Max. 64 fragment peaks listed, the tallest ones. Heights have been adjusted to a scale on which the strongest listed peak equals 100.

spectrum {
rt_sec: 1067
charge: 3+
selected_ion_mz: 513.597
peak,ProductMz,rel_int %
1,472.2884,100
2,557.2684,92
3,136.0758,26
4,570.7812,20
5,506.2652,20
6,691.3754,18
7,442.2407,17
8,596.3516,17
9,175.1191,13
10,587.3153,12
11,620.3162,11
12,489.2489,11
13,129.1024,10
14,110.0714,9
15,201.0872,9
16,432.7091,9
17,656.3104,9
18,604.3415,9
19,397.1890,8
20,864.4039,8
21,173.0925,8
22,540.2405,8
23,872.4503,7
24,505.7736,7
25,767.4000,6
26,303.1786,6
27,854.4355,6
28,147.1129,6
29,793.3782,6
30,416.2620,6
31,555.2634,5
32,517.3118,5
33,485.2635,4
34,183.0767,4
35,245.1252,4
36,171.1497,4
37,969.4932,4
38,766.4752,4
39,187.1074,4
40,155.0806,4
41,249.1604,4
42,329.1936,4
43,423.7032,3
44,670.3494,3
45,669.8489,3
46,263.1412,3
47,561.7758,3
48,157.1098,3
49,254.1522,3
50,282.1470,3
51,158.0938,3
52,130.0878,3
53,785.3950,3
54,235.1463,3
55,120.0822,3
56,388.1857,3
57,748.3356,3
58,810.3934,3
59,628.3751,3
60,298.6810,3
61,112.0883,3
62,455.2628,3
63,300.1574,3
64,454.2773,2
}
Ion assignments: 175.1191 = y1; 303.1786 = y3; 555.2634 = y5; 656.3104 = y6; 793.3782 = y7; 397.1890 = y7++; 864.4039 = y8; 432.7091 = y8++; 489.2489 = y9++; 570.7812 = y10++; 620.3162 = y11++; 669.8489 = y12++; 201.0872 = b2; 300.1574 = b3; 442.2407 = b8++; 157.1098 = y1-H2O; 158.0938 = y1-NH3; 388.1857 = y7-H2O++; 423.7032 = y8-H2O++; 561.7758 = y10-H2O++; 183.0767 = b2-H2O; 282.1470 = b3-H2O; 173.0925 = a2; 110.0714 = Imm-H; 112.0883 = Imm-R-NH3; 136.0758 = Imm-Y; 670.3494 = y12++ M+1
Sequences that fit:
1. EAVVYLAHTHDGAR, almost certain, 99%
Modifications: none
Theoretical neutral mass: 1537.7637 Da
Explained intensity: 35%
Backbone bonds with an ion: 10 of 13
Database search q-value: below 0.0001

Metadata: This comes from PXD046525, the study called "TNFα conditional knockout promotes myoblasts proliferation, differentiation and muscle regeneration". Taxon: Mus musculus. Conditions of this sample: material: primary myoblasts; genotype: floxed control (Tnf flox); time: 2 days differentiation; extract: nuclear protein fraction. Enzyme used for proteolysis: trypsin. Fragment spectra were generated by HCD and measured on Orbitrap Exploris 480.